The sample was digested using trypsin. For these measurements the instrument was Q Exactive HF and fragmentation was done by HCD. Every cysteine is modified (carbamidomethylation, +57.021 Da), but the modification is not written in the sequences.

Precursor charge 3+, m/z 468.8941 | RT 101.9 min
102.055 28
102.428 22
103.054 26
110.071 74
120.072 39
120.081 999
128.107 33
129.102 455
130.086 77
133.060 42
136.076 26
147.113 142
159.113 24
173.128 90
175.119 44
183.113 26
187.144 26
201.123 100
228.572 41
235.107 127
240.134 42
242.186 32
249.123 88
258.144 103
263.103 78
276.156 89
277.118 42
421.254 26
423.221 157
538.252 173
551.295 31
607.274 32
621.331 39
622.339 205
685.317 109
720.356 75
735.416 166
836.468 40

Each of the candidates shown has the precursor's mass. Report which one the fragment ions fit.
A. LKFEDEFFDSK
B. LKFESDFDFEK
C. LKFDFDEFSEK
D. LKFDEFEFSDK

B: LKFESDFDFEK. Matched b and y ions: 2 for A, 7 for B, 3 for C and 2 for D.

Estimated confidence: 99%
Fragment matches: 102.055 -> immonium E, 120.081 -> immonium F, 129.102 -> y1-H2O, 130.086 -> y1-NH3, 147.113 -> y1, 235.107 -> internal DF-CO, 242.186 -> b2, 249.123 -> internal FE-CO, 258.144 -> y2-H2O, 263.103 -> internal DF, 276.156 -> y2, 277.118 -> internal FE, 423.221 -> y3, 538.252 -> y4, 685.317 -> y5, 720.356 -> b6